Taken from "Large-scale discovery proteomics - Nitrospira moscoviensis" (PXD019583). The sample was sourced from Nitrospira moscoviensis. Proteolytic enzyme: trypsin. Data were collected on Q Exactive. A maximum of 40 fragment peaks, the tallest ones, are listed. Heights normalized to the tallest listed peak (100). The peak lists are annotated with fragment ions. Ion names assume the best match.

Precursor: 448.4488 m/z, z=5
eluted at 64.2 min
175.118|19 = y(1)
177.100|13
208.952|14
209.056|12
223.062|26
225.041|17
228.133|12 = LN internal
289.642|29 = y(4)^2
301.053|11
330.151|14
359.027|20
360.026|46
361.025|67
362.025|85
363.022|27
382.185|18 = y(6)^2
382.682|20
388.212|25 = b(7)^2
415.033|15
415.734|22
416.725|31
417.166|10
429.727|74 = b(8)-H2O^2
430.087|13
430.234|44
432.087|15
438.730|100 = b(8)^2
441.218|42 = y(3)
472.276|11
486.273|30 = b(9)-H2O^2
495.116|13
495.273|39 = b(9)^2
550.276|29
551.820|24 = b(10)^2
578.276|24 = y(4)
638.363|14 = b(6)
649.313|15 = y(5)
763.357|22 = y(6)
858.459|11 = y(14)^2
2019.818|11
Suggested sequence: GRPIVDHTLLFLLNAHHER
Posterior probability: 0.99
Modified residues: none
Calculated mass: 2237.2182 Da
Matched intensity: 46%
Bonds covered: 11 of 18
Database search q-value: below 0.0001
Protein's organism: Nitrospira moscoviensis
Neutral mass: 2237.208 Da
Residues the ladder does not order: G1-V5, F11-L13, H17-E18